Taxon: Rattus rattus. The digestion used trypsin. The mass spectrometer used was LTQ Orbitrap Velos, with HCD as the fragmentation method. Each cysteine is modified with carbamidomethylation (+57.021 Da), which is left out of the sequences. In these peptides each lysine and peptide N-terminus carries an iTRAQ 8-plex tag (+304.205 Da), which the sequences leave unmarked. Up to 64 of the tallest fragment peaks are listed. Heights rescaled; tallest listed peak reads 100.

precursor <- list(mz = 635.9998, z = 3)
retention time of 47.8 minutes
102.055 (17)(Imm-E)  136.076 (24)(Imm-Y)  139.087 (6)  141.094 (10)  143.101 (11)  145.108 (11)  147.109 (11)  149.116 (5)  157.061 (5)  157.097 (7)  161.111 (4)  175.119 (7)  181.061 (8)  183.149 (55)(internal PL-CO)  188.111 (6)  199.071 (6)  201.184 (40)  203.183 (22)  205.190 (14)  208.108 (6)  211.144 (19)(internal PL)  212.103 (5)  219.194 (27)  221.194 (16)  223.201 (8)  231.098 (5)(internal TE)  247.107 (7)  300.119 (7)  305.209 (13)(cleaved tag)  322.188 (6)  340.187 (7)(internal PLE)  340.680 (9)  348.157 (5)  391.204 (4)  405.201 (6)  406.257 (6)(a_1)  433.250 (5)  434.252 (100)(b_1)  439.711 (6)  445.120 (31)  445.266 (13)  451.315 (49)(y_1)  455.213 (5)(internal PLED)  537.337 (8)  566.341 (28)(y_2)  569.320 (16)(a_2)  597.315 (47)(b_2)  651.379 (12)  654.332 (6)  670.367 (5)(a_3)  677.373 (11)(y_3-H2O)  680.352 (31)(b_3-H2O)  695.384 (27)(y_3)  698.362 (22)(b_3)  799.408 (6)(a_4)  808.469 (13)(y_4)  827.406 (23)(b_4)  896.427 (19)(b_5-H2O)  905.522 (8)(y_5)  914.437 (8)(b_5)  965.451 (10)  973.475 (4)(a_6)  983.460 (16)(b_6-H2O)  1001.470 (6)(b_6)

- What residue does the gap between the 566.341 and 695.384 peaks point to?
  Measured gap 129.043 versus residue mass 129.043: a match to glutamate (E).

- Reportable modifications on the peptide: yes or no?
  No, there is none to report.

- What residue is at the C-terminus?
  K, that is, lysine.

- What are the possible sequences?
  EYTESSPLEDK
Match confidence: 0.99